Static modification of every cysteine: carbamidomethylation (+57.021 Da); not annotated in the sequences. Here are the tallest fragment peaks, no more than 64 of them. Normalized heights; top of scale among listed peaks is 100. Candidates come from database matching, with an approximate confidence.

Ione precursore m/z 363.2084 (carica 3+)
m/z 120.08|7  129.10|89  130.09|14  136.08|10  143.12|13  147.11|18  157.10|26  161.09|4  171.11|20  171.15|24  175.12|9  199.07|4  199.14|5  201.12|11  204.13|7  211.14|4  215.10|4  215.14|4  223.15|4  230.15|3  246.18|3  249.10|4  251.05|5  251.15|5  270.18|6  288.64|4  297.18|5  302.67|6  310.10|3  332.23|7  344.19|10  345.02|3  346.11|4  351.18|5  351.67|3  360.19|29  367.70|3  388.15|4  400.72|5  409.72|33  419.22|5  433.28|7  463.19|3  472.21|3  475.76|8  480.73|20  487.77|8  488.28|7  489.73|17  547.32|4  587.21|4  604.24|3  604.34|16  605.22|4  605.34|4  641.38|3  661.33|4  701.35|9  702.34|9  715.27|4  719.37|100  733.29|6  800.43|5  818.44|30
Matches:
1) LGVVDGNTKGK | near certain
Mods: none; Formula: C46H82N14O16; Calculated mass: 1086.6033 Da; Error: +0.0 ppm; Matched intensity: 72%; Backbone bonds with an ion: 10 of 10; Neutral mass: 1086.603 Da; Order taken from the database: none
Ions assigned:
147.11  y1 +K
204.13  y2 +G
332.23  y3 +K
433.28  y4 +T
547.32  y5 +N
604.34  y6 +G
302.67  y6++
719.37  y7 +D
360.19  y7++
818.44  y8 +V
409.72  y8++
487.77  y10++ +GV
171.11  b2 +LG
270.18  b3 +V
129.10  y1-H2O
130.09  y1-NH3
702.34  y7-NH3
351.18  y7-H2O++
351.67  y7-NH3++
800.43  y8-H2O
400.72  y8-H2O++
143.12  a2
157.10  internal GV
171.15  internal VV-CO
199.14  internal VV
215.10  internal VD
230.15  internal TK
344.19  internal NTK
388.15  internal DGNT

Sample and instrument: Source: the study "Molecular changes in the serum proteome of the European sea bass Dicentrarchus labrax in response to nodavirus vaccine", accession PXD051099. Source organism: Dicentrarchus labrax. The study characterises the serum proteome of European sea bass by shotgun proteomics and compares serum from fish vaccinated against red-spotted grouper nervous necrosis nodavirus (RGNNV) with serum from unvaccinated fish. Enzyme used for proteolysis: trypsin. Data were collected on Orbitrap Exploris 480.